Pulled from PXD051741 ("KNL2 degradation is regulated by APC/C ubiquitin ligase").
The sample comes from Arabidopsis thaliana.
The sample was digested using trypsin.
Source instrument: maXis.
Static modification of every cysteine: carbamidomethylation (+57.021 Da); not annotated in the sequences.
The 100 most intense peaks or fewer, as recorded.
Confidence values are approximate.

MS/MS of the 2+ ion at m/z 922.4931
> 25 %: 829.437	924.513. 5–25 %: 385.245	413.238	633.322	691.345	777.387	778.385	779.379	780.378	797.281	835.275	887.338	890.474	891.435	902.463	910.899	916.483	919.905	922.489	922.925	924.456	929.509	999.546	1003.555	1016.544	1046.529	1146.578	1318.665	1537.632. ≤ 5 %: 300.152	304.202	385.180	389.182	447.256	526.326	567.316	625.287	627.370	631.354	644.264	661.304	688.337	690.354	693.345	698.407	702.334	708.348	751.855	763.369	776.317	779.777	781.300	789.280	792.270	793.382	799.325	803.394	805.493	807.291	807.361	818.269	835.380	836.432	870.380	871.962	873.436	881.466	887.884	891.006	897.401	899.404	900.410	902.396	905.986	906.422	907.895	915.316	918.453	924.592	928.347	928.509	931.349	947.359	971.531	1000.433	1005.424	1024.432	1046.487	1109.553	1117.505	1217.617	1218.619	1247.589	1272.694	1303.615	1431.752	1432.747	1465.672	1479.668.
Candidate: AIDILTAM(+15.99)AVPVELTDR
Est. probability: 0.99
Formula: C80H138N20O27S; Share of listed intensity explained: 24%; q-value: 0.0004; Neutral mass: 1842.972 Da; Order not shown by the fragments: A1-D3, P11-V12, E13-R17
Assignments:
633.322,y5
829.437,y7
928.509,y8
999.546,y9
1146.578,y10
1217.617,y11
1318.665,y12
1431.752,y13
300.152,b3
413.238,b4
526.326,b5
627.370,b6
698.407,b7
916.483,b9
385.245,a4
922.489,parent++
389.182,internal AM(+15.99)AV
1218.619,y11 isotope
1432.747,y13 isotope